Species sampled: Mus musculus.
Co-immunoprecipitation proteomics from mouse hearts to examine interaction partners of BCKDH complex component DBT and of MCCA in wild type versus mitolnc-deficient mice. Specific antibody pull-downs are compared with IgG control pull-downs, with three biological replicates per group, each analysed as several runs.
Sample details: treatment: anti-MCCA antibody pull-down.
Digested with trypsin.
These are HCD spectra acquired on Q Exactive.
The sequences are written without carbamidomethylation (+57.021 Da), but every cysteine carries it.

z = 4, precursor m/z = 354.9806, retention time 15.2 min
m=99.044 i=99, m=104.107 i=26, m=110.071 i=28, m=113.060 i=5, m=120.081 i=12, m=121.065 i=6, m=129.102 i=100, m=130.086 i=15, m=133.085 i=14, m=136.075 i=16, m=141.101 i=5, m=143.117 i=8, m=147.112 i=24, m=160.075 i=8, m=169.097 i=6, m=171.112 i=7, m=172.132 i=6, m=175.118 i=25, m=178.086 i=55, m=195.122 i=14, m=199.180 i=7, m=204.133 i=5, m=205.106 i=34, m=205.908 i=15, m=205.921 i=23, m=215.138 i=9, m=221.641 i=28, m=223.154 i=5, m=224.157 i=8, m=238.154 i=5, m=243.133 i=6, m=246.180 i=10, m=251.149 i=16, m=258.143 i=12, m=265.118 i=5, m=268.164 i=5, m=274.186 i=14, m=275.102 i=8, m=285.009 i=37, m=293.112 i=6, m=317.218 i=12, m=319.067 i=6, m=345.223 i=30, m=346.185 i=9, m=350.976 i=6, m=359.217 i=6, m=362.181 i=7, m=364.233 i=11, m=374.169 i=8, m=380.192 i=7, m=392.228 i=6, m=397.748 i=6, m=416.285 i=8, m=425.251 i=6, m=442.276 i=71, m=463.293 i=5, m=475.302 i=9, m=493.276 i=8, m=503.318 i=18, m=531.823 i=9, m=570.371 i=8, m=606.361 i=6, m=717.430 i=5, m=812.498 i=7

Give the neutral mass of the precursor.
Computed: 1415.893 Da. Method: (m/z − 1.00728) × 4.

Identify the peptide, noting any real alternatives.
- KLIHLEIKPAVR	0.99

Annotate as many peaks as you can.
y1+ +R	175.118
y2+ +V	274.186
y3+ +A	345.223
y4+ +P	442.276
y4++	221.641
y5+ +K	570.371
y7+ +EI	812.498
y8++ +L	463.293
y9++ +H	531.823
y4-NH3+	425.251
y7-H2O++	397.748
b4-NH3+	475.302
b4-NH3++	238.154
b6-NH3+	717.430
b6-NH3++	359.217
internal PAV	268.164
internal HLE-H2O	362.181
internal LIH	364.233
internal HLE	380.192
internal IHLE	493.276
imm(H)	110.071